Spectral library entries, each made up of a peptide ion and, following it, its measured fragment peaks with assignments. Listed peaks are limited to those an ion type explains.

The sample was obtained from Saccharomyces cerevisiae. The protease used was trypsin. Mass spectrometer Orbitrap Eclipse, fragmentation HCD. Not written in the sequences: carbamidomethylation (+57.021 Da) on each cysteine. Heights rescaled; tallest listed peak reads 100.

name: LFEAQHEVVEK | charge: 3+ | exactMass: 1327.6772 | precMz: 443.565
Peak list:
233.164   100 = a2 | 740.390   83 = y6
525.765   64 = y9-H2O 2+ | 608.303   54 = y10 2+
258.145   47 = y2-H2O | 470.246   44 = y8 2+
276.155   40 = y2 | 534.768   31 = y9 2+
939.489   30 = y8 | 375.226   28 = y3
426.216   28 = y7-NH3 2+ | 474.291   24 = y4
603.331   23 = y5 | 370.698   22 = y6 2+
868.449   21 = y7 | 366.176   19 = int HEV
425.721   17 = y7-H2O 2+ | 261.159   11 = b2
Confidence: 99%

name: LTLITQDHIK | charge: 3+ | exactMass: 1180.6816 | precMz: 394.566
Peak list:
187.143   100 = a2 | 741.391   83 = y6
199.180   49 = int LI-CO | 854.475   43 = y7
215.138   34 = b2 | 482.201   23 = int TQDH
397.256   20 = y3 | 512.283   17 = y4
197.128   14 = b2-H2O | 640.340   12 = y5
227.175   11 = int LI | 623.318   10 = y5-NH3
260.196   10 = y2 | 253.092   9 = int DH
310.212   8 = b3-H2O | 366.179   8 = int DHI
371.197   7 = y6 2+ | 723.380   6 = y6-H2O
223.154   6 = int HI-CO | 622.330   5 = y5-H2O
251.150   5 = int HI | 836.464   5 = y7-H2O
381.152   4 = int QDH | 837.451   4 = y7-NH3
427.743   3 = y7 2+
Confidence: 99%